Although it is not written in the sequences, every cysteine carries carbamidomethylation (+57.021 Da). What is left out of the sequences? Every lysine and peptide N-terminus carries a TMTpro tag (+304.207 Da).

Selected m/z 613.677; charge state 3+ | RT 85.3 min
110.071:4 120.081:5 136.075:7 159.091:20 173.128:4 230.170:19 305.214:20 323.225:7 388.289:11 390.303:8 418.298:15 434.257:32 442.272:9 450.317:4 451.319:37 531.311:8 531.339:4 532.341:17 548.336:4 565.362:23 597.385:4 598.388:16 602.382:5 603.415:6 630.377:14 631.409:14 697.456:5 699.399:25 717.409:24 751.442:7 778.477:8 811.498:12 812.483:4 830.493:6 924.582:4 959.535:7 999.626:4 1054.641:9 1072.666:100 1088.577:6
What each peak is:
y1 451.319
b1 434.257
b4-H2O 699.399
b4 717.409
y2 565.362
W immonium 159.091
cleaved tag 305.214
b3 630.377
b2 531.311
y3 751.442
b6 959.535
b7 1088.577
b5 830.493
a3 602.382
b5-H2O 812.483
y2-NH3 548.336
Best match: EPVSLEEWNK
Estimated confidence: secure, 99%
PTMs: only the fixed ones
Elemental formula: C71[13C]14H133N15[15N]4O25
Theoretical neutral mass: 1838.0071 Da
Intensity explained: 45%
Backbone bonds with an ion: 9 of 9
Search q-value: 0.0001
Protein: TBC1 domain family member 15 (Tbc1d15, Q9CXF4)
Location: 298-307
Species: Mus musculus
Neutral mass: 1838.009 Da

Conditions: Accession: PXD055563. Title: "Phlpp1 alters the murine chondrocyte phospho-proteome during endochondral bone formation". The sample material stems from Mus musculus. Sample conditions: material: chondrocytes; extract: total protein (unenriched); fraction: 11. Proteins were proteolysed with trypsin. The experiment used Orbitrap Fusion Lumos as its mass spectrometer.